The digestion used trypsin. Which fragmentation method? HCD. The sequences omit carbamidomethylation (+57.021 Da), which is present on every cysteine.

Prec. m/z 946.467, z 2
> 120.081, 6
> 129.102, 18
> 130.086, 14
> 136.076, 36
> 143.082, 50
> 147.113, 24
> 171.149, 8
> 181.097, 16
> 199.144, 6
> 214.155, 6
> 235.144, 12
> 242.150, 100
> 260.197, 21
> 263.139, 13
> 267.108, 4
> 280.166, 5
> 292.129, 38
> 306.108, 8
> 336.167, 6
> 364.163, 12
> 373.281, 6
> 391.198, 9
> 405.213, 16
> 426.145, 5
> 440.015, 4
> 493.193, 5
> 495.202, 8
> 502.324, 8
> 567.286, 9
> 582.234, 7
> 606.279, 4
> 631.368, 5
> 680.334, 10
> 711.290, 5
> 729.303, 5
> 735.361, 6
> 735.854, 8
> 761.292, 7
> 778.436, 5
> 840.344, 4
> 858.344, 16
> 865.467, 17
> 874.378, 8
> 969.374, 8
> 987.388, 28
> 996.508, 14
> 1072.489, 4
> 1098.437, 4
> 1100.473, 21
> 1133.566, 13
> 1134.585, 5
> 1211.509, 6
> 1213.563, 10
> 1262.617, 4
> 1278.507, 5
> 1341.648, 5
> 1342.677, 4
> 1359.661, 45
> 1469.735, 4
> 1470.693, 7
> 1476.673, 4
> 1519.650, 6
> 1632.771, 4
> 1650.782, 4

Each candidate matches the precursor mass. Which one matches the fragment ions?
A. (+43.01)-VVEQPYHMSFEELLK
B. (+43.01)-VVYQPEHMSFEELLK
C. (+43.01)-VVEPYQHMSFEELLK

(+43.01)-VVYQPEHMSFEELLK, labeled B.

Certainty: 0.99
Annotated peaks: {"y1": 147.113, "y2": 260.197, "y3": 373.281, "y4": 502.324, "y5": 631.368, "y6": 778.436, "y7": 865.467, "y8": 996.508, "y9": 1133.566, "y9++": 567.286, "y10": 1262.617, "y11": 1359.661, "y11++": 680.334, "y13": 1650.782, "b1": 143.082, "b2": 242.150, "b3": 405.213, "b12": 1519.650, "y1-H2O": 129.102, "y1-NH3": 130.086, "y11-H2O": 1341.648, "y12-NH3": 1470.693, "y12-H2O++": 735.361, "y12-NH3++": 735.854, "y13-H2O": 1632.771, "a2": 214.155, "internal VY-CO": 235.144, "internal VY": 263.139, "internal EH": 267.108, "internal YQ": 292.129, "internal PEH": 364.163, "internal VYQ": 391.198, "internal SFEE": 493.193, "internal PEHM": 495.202, "internal PEHMS": 582.234, "internal PEHMSF": 729.303, "Imm-F": 120.081, "Imm-Y": 136.076}